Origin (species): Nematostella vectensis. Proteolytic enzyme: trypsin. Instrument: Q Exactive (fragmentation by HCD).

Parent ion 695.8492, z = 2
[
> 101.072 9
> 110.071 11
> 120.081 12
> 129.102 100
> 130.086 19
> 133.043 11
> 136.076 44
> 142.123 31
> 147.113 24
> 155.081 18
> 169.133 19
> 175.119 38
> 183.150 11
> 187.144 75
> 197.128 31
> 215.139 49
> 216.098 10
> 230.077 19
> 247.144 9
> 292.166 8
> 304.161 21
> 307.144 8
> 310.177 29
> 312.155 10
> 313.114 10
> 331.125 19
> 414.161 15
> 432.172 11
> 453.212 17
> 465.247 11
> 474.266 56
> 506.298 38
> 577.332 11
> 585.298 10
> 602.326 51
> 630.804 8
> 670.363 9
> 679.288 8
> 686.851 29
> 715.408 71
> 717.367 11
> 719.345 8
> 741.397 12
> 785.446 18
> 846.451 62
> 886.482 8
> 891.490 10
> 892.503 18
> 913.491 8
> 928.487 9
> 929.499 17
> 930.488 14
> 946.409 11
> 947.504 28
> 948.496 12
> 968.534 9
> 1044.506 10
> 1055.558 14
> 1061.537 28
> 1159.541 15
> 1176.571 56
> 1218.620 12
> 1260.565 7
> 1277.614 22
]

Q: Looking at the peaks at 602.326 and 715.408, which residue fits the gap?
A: The gap equals 113.082 and corresponds to leucine or isoleucine (L/I), which has a residue mass of 113.084.

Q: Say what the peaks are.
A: 101.072 is imm. Q; 175.119 is y1; 187.144 is a2; 197.128 is b2-18; 215.139 is b2; 216.098 is int. NT; 230.077 is int. DN; 304.161 is y2; 312.155 is b3-18; 313.114 is int. TDN-18; 331.125 is int. TDN; 432.172 is int. TDNT; 465.247 is y8-18(2+); 474.266 is y4; 585.298 is y5-17; 602.326 is y5; 630.804 is y11-17(2+); 686.851 is precursor-18(2+); 715.408 is y6; 846.451 is y7; 947.504 is y8; 1044.506 is y9-17; 1061.537 is y9; 1159.541 is y10-17; 1176.571 is y10; 1277.614 is y11

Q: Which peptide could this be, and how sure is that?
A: ITDNTMLQGIER - 90%

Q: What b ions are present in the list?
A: b2.

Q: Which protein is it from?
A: Coatomer subunit gamma (NEMVEDRAFT_v1g186367, A7S6Q5), residues 131 to 142.

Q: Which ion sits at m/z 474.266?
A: The signal at m/z 474.266 is annotated y4: the last 4 residues (GIER), charge 1+.

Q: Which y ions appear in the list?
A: y1, y2, y4, y5, y6, y7, y8, y9, y10 and y11.